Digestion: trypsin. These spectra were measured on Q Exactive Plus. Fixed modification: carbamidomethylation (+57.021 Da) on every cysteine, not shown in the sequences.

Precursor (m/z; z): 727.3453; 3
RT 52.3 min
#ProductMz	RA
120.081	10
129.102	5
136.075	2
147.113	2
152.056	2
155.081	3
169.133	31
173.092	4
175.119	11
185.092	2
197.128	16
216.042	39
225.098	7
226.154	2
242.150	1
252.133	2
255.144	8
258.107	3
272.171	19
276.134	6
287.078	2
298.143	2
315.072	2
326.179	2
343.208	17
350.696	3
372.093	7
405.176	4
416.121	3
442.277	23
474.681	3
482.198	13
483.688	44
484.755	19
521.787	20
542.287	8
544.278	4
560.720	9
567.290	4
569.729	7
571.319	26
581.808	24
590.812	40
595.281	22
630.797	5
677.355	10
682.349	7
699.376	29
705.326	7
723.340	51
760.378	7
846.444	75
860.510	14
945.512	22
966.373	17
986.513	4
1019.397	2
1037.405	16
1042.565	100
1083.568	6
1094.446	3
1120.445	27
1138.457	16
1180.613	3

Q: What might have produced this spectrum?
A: HSQELQY[+79.9663]ATPVFQEVAPR
Match probability: 99%

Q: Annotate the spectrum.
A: 120.081 = imm(F), 136.075 = imm(Y), 155.081 = int. AT-H2O, 169.133 = int. PV-CO, 173.092 = int. AT, 175.119 = y1, 197.128 = int. PV, 216.042 = imm(Y(ph)), 225.098 = b2, 242.150 = int. LQ, 255.144 = y2-NH3, 258.107 = int. QE, 272.171 = y2, 276.134 = int. FQ, 287.078 = int. Y[+79.9663]A-CO, 298.143 = b5++, 315.072 = int. Y[+79.9663]A, 326.179 = y3-NH3, 343.208 = y3, 372.093 = int. QY[+79.9663], 405.176 = int. FQE, 416.121 = int. Y[+79.9663]AT, 442.277 = y4, 474.681 = b7-H2O++, 482.198 = b4, 483.688 = b7++, 521.787 = y9++, 560.720 = b9-H2O++, 567.290 = a5, 569.729 = b9++, 571.319 = y5, 595.281 = b5, 682.349 = y6-NH3, 699.376 = y6, 705.326 = b6-H2O, 723.340 = b6, 846.444 = y7, 945.512 = y8, 966.373 = b7, 1019.397 = b8-H2O, 1037.405 = b8, 1042.565 = y9, 1120.445 = b9-H2O, 1138.457 = b9

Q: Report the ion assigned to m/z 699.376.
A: m/z 699.376 is assigned as y6, that is, the last 6 residues (QEVAPR), charge 1+.